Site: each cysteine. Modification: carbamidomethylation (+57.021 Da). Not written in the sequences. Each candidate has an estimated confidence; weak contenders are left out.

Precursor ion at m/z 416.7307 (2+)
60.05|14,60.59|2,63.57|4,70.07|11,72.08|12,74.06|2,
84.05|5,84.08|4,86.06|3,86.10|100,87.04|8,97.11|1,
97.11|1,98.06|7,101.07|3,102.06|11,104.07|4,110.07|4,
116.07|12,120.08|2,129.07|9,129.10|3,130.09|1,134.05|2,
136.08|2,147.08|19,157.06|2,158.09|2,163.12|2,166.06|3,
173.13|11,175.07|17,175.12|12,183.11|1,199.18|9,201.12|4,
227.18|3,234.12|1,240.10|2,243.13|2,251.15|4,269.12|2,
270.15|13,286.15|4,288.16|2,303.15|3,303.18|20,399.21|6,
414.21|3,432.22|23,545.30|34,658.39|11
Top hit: SSILEQR
Confidence: weak, 60%
Next best: SSLLEQR [weak, 40%]
Leucine and isoleucine cannot be told apart here.
Interpreted peaks (top candidate): 60.05 (a1), 84.05 (immonium E-H2O), 86.10 (immonium L/I), 101.07 (immonium Q), 102.06 (immonium E), 147.08 (a2), 157.06 (b2-H2O), 158.09 (y1-NH3), 173.13 (int. SI-CO), 175.07 (b2), 175.12 (y1), 183.11 (int. SI-H2O), 199.18 (int. IL-CO), 201.12 (int. SI), 227.18 (int. IL), 243.13 (int. LE), 270.15 (b3-H2O), 286.15 (y2-NH3), 288.16 (b3), 303.18 (y2), 414.21 (y3-H2O), 432.22 (y3), 545.30 (y4), 658.39 (y5)

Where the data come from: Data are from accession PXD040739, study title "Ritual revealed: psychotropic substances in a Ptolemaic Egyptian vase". Digestion: trypsin. MS/MS on Q Exactive Plus, fragmentation by HCD.